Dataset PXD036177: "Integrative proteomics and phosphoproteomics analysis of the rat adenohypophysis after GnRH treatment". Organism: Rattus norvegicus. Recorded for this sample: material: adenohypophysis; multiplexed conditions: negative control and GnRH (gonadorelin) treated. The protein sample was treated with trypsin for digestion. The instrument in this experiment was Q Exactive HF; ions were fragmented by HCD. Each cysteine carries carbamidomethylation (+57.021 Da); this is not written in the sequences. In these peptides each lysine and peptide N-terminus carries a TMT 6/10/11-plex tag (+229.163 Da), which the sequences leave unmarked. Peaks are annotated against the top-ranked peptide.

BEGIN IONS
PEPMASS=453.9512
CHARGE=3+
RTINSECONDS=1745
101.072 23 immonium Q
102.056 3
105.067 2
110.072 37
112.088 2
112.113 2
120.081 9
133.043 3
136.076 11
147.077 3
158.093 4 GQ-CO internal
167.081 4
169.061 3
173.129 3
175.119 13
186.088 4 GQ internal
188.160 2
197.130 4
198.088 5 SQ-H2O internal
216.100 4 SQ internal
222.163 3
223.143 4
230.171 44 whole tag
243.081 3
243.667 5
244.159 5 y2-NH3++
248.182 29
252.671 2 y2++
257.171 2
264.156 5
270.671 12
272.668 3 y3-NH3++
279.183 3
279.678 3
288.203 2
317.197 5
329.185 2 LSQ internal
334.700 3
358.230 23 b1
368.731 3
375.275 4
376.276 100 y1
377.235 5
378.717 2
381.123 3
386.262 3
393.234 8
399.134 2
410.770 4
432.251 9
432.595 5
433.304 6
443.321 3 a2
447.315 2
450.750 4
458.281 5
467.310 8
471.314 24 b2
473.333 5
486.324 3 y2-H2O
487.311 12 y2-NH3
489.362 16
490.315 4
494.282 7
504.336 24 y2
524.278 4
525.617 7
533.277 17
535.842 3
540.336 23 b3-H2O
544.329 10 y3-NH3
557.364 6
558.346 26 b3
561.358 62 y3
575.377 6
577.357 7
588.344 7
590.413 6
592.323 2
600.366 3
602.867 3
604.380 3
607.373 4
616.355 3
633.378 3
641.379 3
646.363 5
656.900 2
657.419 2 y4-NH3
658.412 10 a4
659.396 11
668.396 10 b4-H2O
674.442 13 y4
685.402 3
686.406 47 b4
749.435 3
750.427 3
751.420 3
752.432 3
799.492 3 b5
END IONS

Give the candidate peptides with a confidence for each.
QLSQLGQK (very strong, 99%)